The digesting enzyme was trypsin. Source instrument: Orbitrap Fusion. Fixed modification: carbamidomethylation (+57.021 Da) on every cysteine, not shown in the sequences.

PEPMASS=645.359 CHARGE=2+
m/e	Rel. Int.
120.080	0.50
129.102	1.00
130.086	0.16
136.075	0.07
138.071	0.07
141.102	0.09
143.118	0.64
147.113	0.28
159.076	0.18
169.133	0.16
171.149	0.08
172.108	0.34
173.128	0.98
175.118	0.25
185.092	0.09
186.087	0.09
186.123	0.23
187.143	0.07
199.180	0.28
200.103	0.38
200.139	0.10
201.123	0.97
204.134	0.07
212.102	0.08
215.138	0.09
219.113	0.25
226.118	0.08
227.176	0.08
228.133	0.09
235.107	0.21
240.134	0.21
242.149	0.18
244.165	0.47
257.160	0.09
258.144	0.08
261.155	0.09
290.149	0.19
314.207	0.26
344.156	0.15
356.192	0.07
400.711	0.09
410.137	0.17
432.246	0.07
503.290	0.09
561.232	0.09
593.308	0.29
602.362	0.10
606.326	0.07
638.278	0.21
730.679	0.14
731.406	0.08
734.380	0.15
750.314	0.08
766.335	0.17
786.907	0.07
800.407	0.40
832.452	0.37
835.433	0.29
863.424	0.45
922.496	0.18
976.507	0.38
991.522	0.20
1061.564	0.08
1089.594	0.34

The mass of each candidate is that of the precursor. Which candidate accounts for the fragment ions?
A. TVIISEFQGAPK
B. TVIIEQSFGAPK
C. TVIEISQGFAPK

The answer is B.

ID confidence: secure, 99%
Peaks accounted for: y1 147.113; y2 244.165; y6 606.326; y7 734.380; y8 863.424; y9 976.507; y10 1089.594; b2 201.123; b3 314.207; y1-H2O 129.102; y1-NH3 130.086; a2 173.128; int. GAP 226.118; Imm-F 120.080